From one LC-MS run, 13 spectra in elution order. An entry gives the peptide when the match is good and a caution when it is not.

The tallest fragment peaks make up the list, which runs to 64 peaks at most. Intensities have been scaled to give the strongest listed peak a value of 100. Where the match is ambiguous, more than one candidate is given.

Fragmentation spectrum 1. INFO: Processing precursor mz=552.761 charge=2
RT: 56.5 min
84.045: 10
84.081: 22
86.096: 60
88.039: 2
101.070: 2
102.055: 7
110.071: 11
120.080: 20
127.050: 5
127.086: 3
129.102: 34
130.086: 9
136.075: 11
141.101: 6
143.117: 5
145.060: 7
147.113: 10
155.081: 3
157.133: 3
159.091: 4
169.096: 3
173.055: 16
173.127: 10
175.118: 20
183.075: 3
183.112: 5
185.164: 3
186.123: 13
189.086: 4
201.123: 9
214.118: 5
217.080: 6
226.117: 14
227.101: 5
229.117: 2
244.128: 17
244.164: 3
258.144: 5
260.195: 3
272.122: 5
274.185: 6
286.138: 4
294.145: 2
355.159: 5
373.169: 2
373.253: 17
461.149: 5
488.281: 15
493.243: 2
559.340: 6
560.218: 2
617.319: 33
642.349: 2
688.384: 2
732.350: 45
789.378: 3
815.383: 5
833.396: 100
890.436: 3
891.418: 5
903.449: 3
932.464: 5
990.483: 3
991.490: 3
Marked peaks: 175.12 y1 | 274.19 y2 | 373.25 y3 | 488.28 y4 | 617.32 y5 | 732.35 y6 | 833.40 y7 | 932.46 y8 | 173.06 b2 | 272.12 b3 | 373.17 b4 | 815.38 y7-H2O | 355.16 b4-H2O | 88.04 a1 | 145.06 a2 | 244.13 a3 | 173.13 int(VT-CO) | 183.11 int(VT-H2O) | 189.09 int(TD-CO) | 201.12 int(VT) | 217.08 int(TD) | 258.14 int(GVT) | 461.15 int(TDED) | 84.05 immonium E-H2O | 102.06 immonium E
Leading candidate: N[+0.9840]GVTDEDVVR
Match probability: 98%
Calculated monoisotopic mass: 1103.5095 Da
Protein's organism: Mytilus edulis

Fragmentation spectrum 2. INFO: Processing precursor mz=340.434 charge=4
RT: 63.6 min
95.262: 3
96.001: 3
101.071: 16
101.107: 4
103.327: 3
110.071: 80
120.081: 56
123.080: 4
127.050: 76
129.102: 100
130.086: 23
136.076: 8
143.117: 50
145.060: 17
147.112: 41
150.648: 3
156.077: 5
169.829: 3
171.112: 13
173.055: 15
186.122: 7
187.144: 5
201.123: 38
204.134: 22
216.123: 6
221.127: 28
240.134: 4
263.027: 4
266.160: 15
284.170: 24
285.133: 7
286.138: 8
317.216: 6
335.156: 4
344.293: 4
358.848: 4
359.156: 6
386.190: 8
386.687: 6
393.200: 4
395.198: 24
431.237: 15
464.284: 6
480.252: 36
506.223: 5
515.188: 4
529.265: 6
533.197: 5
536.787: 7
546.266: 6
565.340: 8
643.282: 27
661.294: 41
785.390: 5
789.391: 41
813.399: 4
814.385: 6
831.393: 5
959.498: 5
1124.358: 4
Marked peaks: 147.11 y1 | 284.17 y2 | 431.24 y3 | 216.12 y3^2 | 546.27 y4 | 661.29 y5 | 789.39 y6 | 395.20 y6^2 | 959.50 y8 | 480.25 y8^2 | 536.79 y9^2 | 171.11 b2 | 286.14 b3 | 129.10 y1-H2O | 130.09 y1-NH3 | 266.16 y2-H2O | 643.28 y5-H2O | 386.19 y6-H2O^2 | 386.69 y6-NH3^2 | 529.27 b10-NH3^2 | 143.12 a2 | 145.06 int(GD-CO) | 173.06 int(GD) | 285.13 int(FH) | 359.16 int(KDD) | 506.22 int(KDDF) | 515.19 int(DDFH) | 101.11 immonium K | 110.07 immonium H | 120.08 immonium F
Leading candidate: LGDLGIKDDFHK at M+1
Match probability: 99%
Calculated monoisotopic mass: 1356.7038 Da
Protein's organism: Mytilus edulis

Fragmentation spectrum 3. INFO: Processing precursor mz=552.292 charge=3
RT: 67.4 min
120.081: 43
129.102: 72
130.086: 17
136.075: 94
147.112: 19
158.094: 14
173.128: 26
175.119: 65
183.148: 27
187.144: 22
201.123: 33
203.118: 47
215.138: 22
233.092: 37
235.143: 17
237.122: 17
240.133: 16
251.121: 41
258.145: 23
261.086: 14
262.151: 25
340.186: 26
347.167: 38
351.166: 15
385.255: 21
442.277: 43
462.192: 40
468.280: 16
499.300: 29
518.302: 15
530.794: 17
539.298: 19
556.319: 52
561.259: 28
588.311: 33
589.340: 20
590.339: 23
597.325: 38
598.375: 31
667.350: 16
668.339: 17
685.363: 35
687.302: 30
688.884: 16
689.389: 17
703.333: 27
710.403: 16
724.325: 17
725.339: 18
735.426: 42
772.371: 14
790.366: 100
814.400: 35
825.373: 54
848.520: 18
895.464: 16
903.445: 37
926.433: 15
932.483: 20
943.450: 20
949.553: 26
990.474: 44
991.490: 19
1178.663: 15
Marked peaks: 175.12 y1 | 385.26 y3 | 499.30 y4 | 598.38 y5 | 735.43 y6 | 848.52 y7 | 949.55 y8 | 1178.66 y10 | 688.88 y12^2 | 158.09 y1-NH3 | 530.79 y9-NH3^2 | 261.09 b2-H2O | 136.08 immonium Y | 689.39 y12^2+i
Leading candidate: YN[+0.9840]PTTQTLHVNLPR
Match probability: 50%
Alternative assignments: YNPTTQTLHVNLPR at M+1 [40%]; YNPTTQ[+0.9840]TLHVNLPR [10%]
Protein's organism: Mytilus edulis

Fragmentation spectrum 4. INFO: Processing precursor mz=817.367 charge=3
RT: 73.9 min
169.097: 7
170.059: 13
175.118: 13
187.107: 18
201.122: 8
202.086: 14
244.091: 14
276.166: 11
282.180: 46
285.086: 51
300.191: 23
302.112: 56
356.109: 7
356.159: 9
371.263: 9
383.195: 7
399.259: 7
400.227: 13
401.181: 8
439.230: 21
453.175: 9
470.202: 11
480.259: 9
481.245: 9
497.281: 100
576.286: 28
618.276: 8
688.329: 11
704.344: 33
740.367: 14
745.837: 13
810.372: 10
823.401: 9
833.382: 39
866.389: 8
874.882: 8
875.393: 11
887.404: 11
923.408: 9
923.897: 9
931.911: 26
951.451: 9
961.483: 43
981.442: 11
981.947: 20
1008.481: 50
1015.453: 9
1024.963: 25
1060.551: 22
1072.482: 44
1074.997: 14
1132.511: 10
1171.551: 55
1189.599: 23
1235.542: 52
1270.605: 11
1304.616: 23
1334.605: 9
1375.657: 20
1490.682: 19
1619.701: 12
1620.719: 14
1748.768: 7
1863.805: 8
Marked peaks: 175.12 y1 | 276.17 y2 | 439.23 y3 | 576.29 y4 | 704.34 y5 | 833.38 y6 | 961.48 y7 | 481.25 y7^2 | 1060.55 y8 | 1189.60 y9 | 1304.62 y10 | 1375.66 y11 | 688.33 y11^2 | 1490.68 y12 | 745.84 y12^2 | 1619.70 y13 | 810.37 y13^2 | 1748.77 y14 | 874.88 y14^2 | 931.91 y15^2 | 981.44 y16^2 | 1024.96 y17^2 | 302.11 b2 | 401.18 b3 | 923.41 y15-NH3^2 | 470.20 b4-H2O | 169.10 int(VS-H2O) | 187.11 int(VS) | 244.09 int(NE) | 981.95 y16^2+i
Leading candidate: WDVSVNEEDADEVKEQHYTR at M+1
Match probability: 99%
Calculated monoisotopic mass: 2448.0830 Da
Protein's organism: Mytilus edulis

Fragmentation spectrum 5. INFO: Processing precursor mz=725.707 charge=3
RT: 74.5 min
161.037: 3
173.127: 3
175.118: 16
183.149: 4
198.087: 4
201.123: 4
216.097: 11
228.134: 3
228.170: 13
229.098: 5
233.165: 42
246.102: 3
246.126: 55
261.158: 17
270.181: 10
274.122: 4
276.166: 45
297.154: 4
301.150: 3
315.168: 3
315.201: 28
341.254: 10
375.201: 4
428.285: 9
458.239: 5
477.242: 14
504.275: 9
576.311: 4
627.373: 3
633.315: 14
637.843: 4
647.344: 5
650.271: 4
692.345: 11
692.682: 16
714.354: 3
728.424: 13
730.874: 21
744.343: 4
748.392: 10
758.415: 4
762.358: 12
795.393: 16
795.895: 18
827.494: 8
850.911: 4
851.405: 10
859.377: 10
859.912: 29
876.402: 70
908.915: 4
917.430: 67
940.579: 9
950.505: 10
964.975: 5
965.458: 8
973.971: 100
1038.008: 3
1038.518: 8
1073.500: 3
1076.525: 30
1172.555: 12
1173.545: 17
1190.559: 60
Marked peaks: 175.12 y1 | 477.24 y4 | 576.31 y5 | 647.34 y6 | 748.39 y7 | 637.84 y11^2 | 730.87 y13^2 | 795.39 y14^2 | 859.91 y15^2 | 917.43 y16^2 | 973.97 y17^2 | 692.35 y18^3 | 228.17 b2 | 341.25 b3 | 315.17 y6-H2O^2 | 850.91 y15-H2O^2 | 851.41 y15-NH3^2 | 908.92 y16-NH3^2 | 964.98 y17-H2O^2 | 965.46 y17-NH3^2 | 1038.52 b9-H2O | 301.15 int(QTA) | 692.68 y18^3+i | 795.90 y14^2+i
Leading candidate: VKIDEEGEREIQTAVSSQR at M+1
Match probability: 99%
Calculated monoisotopic mass: 2173.0975 Da
Protein's organism: Mytilus edulis

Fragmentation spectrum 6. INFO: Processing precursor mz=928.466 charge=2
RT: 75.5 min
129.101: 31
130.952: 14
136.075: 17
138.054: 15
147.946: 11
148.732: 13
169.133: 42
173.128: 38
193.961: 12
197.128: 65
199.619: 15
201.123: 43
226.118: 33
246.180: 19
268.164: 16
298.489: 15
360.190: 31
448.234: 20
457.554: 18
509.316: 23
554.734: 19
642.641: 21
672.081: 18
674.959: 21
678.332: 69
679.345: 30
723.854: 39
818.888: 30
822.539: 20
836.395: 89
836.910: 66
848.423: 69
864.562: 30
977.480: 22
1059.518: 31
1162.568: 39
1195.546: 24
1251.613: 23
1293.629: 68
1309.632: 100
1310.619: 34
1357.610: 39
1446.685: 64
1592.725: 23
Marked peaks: 246.18 y2 | 448.23 y4 | 678.33 y6 | 848.42 y8 | 1357.61 y12 | 201.12 b2 | 129.10 y1-H2O | 1059.52 y10-CH4SO | 818.89 y15-H2O^2 | 1592.73 b15-NH3 | 173.13 a2 | 360.19 int(PVY) | 136.08 immonium Y
Leading candidate: SLTPVYAM[+15.9949]QGITESDVK at M+1
Match probability: 75%

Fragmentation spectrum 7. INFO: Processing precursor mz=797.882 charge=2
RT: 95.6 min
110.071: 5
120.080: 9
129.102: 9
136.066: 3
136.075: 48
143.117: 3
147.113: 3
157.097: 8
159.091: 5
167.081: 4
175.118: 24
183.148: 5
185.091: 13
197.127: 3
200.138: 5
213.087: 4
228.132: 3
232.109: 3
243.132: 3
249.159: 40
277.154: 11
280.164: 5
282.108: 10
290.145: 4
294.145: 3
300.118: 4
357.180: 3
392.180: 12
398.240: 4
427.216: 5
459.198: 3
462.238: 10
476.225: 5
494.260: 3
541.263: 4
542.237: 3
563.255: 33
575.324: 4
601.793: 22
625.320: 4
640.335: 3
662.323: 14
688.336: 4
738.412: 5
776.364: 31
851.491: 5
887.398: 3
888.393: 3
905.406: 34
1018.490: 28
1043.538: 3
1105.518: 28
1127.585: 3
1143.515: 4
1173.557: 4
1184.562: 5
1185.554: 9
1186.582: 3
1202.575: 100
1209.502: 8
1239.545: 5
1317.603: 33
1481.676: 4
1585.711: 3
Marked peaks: 175.12 y1 | 290.15 y2 | 476.23 y3 | 563.26 y4 | 662.32 y5 | 776.36 y6 | 905.41 y7 | 1018.49 y8 | 1105.52 y9 | 1202.58 y10 | 601.79 y10^2 | 1317.60 y11 | 277.15 b2 | 392.18 b3 | 459.20 y3-NH3 | 887.40 y7-H2O | 1184.56 y10-H2O | 1185.55 y10-NH3 | 249.16 a2 | 157.10 int(PS-CO) | 167.08 int(PS-H2O) | 185.09 int(PS) | 213.09 int(DP) | 243.13 int(LE) | 282.11 int(DPS-H2O) | 300.12 int(DPS) | 427.22 int(PSLE) | 541.26 int(PSLEN) | 136.08 immonium Y | 159.09 immonium W | 888.39 y7-H2O+i
Leading candidate: IYDPSLENVSWDR at M+1
Match probability: 99%
Calculated monoisotopic mass: 1592.7471 Da
Protein's organism: Mytilus edulis

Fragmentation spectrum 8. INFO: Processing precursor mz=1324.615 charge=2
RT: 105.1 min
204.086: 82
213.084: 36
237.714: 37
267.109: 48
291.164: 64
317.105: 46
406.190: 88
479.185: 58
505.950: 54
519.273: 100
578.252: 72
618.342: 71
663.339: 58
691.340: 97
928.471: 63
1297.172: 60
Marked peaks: 291.16 y3 | 406.19 y4 | 519.27 y5 | 618.34 y6 | 928.47 y8 | 691.34 b6 | 663.34 a6 | 213.08 int(PD) | 267.11 int(EH) | 479.19 int(PDEH) | 578.25 int(PDEHV)
Leading candidate: VLPDEHVIDQGDDGDNFYVIDSGK at M+1
Match probability: 80%
Alternative assignments: VLPDEHVIDQGDDGDN[+0.9840]FYVIDSGK [5%]
A deamidated peptide is hard to tell from a heavier isotope of the unmodified one.

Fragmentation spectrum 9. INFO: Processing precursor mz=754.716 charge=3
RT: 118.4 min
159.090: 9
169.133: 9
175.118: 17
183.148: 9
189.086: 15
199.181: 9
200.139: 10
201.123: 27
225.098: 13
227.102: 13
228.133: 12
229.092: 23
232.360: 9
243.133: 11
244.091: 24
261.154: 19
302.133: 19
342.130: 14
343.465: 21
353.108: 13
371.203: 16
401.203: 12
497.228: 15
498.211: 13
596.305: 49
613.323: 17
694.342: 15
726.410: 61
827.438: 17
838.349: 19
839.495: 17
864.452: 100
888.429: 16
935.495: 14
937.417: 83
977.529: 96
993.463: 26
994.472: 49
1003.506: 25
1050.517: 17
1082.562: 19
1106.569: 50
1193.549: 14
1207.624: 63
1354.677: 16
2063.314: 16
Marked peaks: 371.20 y3 | 613.32 y5 | 726.41 y6 | 839.50 y7 | 596.31 b6 | 937.42 b9 | 1050.52 b10 | 888.43 y15-H2O^2 | 169.13 a2 | 342.13 int(PED)
Leading candidate: VPVGDQPEDIEDQIIELSHK at M+1
Match probability: 90%
Calculated monoisotopic mass: 2260.1223 Da
Protein's organism: Mytilus edulis

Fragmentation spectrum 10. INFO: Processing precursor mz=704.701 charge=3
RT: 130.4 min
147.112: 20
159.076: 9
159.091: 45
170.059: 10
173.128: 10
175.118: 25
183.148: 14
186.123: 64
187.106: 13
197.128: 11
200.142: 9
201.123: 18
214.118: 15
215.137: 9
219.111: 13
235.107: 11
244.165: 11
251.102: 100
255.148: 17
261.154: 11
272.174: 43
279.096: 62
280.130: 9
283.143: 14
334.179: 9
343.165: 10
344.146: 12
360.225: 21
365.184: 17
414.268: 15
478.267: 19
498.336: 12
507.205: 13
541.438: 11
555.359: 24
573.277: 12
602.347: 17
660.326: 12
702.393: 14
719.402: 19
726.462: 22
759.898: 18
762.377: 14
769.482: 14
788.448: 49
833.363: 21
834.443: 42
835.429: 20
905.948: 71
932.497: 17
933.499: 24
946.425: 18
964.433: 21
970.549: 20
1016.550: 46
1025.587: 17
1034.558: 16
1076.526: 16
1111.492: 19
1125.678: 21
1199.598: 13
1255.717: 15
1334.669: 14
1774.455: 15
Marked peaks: 147.11 y1 | 365.18 y3 | 478.27 y4 | 719.40 y6 | 834.44 y7 | 933.50 y8 | 1034.56 y9 | 219.11 b2 | 201.12 y2-NH3 | 414.27 y4-CH4SO | 702.39 y6-NH3 | 970.55 y9-CH4SO | 1016.55 y9-H2O | 573.28 b6-NH3 | 833.36 b8-H2O
Leading candidate: FATQAAC[+57.0215]TILTVDQIIM[+15.9949]AK at M+1
Match probability: 90%
Calculated monoisotopic mass: 2110.0802 Da

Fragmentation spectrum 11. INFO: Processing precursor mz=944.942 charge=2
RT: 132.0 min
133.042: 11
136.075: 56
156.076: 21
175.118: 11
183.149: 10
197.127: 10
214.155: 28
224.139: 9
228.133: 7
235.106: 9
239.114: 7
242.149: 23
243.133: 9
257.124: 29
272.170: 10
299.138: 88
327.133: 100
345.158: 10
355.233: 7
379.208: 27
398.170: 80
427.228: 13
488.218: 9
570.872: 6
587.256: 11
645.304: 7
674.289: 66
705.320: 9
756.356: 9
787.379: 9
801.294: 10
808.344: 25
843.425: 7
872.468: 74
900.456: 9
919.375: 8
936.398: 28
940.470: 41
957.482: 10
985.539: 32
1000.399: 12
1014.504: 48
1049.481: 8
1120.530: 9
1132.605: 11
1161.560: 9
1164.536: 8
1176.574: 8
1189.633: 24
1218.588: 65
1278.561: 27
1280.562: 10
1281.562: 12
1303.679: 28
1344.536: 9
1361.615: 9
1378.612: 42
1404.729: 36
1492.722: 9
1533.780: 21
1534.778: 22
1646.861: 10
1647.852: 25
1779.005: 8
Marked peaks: 156.08 y1 | 257.12 y2 | 427.23 y4 | 587.26 y5 | 674.29 y6 | 787.38 y7 | 900.46 y8 | 957.48 y9 | 1014.50 y10 | 1161.56 y11 | 1218.59 y12 | 1378.61 y13 | 327.13 b2 | 398.17 b3 | 239.11 y2-H2O | 299.14 a2 | 228.13 int(GGL) | 235.11 int(YA) | 345.16 int(ALC[+57.0215]) | 133.04 immonium C(cam) | 136.08 immonium Y
Leading candidate: YYALC[+57.0215]GFGGLLSC[+57.0215]GITH
Match probability: 99%
Calculated monoisotopic mass: 1887.8648 Da

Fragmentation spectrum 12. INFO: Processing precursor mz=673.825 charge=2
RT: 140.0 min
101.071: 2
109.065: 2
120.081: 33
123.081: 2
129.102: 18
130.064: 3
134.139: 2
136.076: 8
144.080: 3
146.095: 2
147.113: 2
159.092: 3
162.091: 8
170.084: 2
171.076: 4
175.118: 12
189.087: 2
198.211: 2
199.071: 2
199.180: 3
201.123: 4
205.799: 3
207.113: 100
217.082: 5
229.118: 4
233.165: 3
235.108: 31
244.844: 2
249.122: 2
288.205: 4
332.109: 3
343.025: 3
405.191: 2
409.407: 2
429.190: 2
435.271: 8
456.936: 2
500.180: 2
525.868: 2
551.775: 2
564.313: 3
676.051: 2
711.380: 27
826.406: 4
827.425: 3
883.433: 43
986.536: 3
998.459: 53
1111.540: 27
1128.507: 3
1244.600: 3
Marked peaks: 175.12 y1 | 288.21 y2 | 435.27 y3 | 564.31 y4 | 711.38 y5 | 826.41 y6 | 883.43 y7 | 998.46 y8 | 1111.54 y9 | 235.11 b2 | 405.19 y6-NH3^2 | 207.11 a2 | 201.12 int(ID-CO) | 229.12 int(ID) | 120.08 immonium F
Leading candidate: SFIDGDFEFLR at M+1
Match probability: 99%
Calculated monoisotopic mass: 1344.6350 Da
Protein's organism: Mytilus edulis

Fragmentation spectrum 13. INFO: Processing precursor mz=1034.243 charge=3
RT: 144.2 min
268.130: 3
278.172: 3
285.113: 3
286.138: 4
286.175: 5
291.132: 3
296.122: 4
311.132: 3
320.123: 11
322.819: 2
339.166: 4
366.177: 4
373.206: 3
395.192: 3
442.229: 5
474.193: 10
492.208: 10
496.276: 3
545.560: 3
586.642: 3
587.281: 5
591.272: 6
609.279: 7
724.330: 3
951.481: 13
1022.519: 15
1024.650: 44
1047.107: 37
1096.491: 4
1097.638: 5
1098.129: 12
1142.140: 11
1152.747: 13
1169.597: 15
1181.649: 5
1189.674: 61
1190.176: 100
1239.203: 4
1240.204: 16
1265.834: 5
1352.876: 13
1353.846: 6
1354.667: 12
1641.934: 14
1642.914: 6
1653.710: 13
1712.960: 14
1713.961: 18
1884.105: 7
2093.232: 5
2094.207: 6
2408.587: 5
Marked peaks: 1024.65 y9 | 1152.75 y10 | 1265.83 y11 | 1352.88 y12 | 1641.93 y14 | 1712.96 y15 | 2093.23 y19 | 1047.11 y19^2 | 1097.64 y20^2 | 1189.67 y22^2 | 1239.20 y23^2 | 286.18 b3 | 373.21 b4 | 442.23 b5-H2O | 268.13 int(PST-H2O) | 286.14 int(PST) | 496.28 int(PSTPL) | 1190.18 y22^2+i | 1713.96 y15+i
Leading candidate: TAISSYVPSTPLGLAC[+57.0215]ESLKPNVVLTLLR at M+1
Match probability: 90%
Calculated monoisotopic mass: 3098.7050 Da
Protein's organism: Mytilus edulis

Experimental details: Material from Mytilus edulis was analysed. The study tests how isolated mitochondria of the blue mussel respond to acute hypoxia-reoxygenation stress (10 min anoxia then 15 min reoxygenation) compared with normoxic controls. Enriched mitochondrial phosphoproteins were analysed by label-free LC-MS/MS in five biological replicates per condition. The sample: material: digestive gland mitochondria; extract: phosphoprotein enrichment; treatment: hypoxia-reoxygenation (10 min anoxia, 15 min reoxygenation). The protease here was trypsin. Instrument used: Q Exactive.